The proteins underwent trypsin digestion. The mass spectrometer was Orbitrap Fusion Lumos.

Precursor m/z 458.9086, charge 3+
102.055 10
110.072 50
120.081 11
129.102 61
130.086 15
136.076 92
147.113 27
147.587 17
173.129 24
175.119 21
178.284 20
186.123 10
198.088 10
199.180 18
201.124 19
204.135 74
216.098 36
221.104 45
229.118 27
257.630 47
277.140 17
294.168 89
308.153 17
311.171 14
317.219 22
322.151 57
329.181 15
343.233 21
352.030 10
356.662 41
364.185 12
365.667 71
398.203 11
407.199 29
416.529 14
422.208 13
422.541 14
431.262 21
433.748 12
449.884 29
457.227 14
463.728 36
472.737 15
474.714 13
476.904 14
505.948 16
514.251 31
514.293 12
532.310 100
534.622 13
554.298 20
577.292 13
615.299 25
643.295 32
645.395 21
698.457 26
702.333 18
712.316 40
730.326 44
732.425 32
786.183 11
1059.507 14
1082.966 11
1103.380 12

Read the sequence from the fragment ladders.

For precursor m/z 458.9086 and charge 3+: neutral mass 1373.704 Da.

Stepping through the y ions from the C-terminus, beginning from water plus a proton (19.018):
y1 147.113: +128.095 = K
y2 204.135: +57.022 = G
y3 317.219: +113.084 = L/I
y4 431.262: +114.043 = N
y5 532.310: +101.048 = T
y6 645.395: +113.085 = L/I
y7 732.425: +87.030 = S
Last y ion to MH+: 642.29 = an unresolved gap

b ladder from the N-terminus, baseline proton = 1.007:
b2 294.168: +293.161 = perhaps H + R (order unknown)
b3 457.227: +163.059 = Y
b4 514.251: +57.024 = G
b5 643.295: +129.044 = E
b6 730.326: +87.031 = S

From these steps alone: [gap 293.161]YGESLTNLGK. Each L may be isoleucine.

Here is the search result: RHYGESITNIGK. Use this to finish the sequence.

293.161: RH, 293.160 by calculation
Peptide mass: 1373.705 Da (calculated).

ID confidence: 99%
Annotated peaks:
102.055	imm E
110.072	imm H
129.102	y1-H2O
130.086	y1-NH3
136.076	imm Y
147.113	y1
147.587	b2++
173.129	int SI-CO
186.123	y2-H2O
198.088	int TN-H2O
201.124	int SI
204.135	y2
216.098	int TN
229.118	b3++
257.630	b4++
277.140	b2-NH3
294.168	b2
311.171	int ITN-H2O
317.219	y3
322.151	b5++
329.181	int ITN
356.662	b6-H2O++
365.667	b6++
422.208	b7++
431.262	y4
457.227	b3
463.728	b8-H2O++
472.737	b8++
514.251	b4
532.310	y5
577.292	b10-H2O++
615.299	a5
643.295	b5
645.395	y6
702.333	a6
712.316	b6-H2O
730.326	b6
732.425	y7